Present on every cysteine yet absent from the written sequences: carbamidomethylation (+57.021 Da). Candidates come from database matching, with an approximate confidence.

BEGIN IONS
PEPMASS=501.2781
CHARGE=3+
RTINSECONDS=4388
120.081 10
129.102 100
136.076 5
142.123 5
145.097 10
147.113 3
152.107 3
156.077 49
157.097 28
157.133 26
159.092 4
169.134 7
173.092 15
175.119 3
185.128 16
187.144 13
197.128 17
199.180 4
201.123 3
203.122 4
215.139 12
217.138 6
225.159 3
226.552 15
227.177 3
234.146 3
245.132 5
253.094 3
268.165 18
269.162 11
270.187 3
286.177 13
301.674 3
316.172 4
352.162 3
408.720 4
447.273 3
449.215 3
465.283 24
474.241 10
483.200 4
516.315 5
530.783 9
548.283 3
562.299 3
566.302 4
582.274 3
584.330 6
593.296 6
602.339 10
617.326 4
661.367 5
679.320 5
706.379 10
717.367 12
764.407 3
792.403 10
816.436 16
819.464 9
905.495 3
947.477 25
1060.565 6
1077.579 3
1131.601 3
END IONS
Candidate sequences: {"GVLTAIMVDHPVIH": 0.99}
Theoretical neutral mass: 1500.8123 Da
Precursor mass error: +0.1 ppm
Intensity explained: 76%
Backbone bonds with an ion: 10 of 13
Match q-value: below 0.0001
Protein match: Amidohydrolase, imidazolonepropionase (Ferpe_0662, H9UB97)
Position in protein: 294-307
Taxon: Fervidobacterium pennivorans
Observed mass: 1500.812 Da
Identified fragments:
156.077,y1
269.162,y2
465.283,y4
602.339,y5
301.674,y5^2
717.367,y6
816.436,y7
408.720,y7^2
947.477,y8
474.241,y8^2
1060.565,y9
530.783,y9^2
1131.601,y10
566.302,y10^2
157.097,b2
447.273,y4-H2O
129.102,a2
145.097,TA-CO internal
157.133,AI-CO internal
169.134,PV-CO internal
173.092,TA internal
185.128,AI internal
187.144,LT-CO internal
197.128,PV internal
215.139,LT internal
217.138,IM-CO internal
245.132,IM internal
253.094,DH internal
268.165,LTA-H2O internal
286.177,LTA internal
352.162,VDH internal
449.215,VDHP internal
483.200,MVDH internal

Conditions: The sample derives from Fervidobacterium pennivorans DSM 9078. Sample details: strain: DSM 9078; genome: CP003260. The proteins underwent trypsin digestion. The measurements were made on Orbitrap Exploris 480.